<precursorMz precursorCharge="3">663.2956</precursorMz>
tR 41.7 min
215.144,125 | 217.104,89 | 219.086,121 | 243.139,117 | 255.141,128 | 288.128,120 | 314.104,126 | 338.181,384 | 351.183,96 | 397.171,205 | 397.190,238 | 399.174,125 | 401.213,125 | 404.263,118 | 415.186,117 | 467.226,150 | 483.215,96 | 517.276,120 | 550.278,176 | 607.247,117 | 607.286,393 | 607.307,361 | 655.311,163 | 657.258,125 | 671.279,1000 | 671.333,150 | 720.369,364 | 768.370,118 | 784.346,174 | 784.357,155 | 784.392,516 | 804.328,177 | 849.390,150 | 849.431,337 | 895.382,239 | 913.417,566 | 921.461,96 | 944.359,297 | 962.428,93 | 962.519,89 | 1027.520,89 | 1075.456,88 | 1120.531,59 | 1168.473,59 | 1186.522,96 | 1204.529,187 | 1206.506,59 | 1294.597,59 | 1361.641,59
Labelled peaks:
- y2, 338.181
- b4-H2O, 397.171
- b4, 415.186
- y3, 467.226
- y5-CH4SO, 607.286
- b6-H2O, 657.258
- y5, 671.279
- y6-CH4SO, 720.369
- y6, 784.357
- b7, 804.328
- y7-H2O, 895.382
- y7, 913.417
- b9-H2O, 944.359
- b10, 1075.456
- b11-H2O, 1186.522
- b11, 1204.529
Peptide: EGIDMEEGTLEIGM[+15.9949]EYR
Confidence in the match: very likely
Modified residues: oxidation on M14; Elemental formula: C82H130N20O33S2; Mass error: +5.0 ppm; Explained intensity: 49%; Cleavages seen: 7 of 16; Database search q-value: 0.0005; Residues whose order the peaks leave open: E1-D4, M5-E7, G8-L10, G13-M14, Y16-R17

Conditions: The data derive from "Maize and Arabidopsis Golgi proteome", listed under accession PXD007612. Species listed for the study: Arabidopsis thaliana and Zea mays. Sucrose-gradient flotation centrifugation of membranes, optional free-flow electrophoresis fractionation, acetone precipitation, overnight trypsin digestion; nanoLC on C18 ChromXP trap and analytical columns (120 min) coupled to a TripleTOF 5600 plus. Peptides were generated by digestion with trypsin. Acquisition instrument: TripleTOF 5600.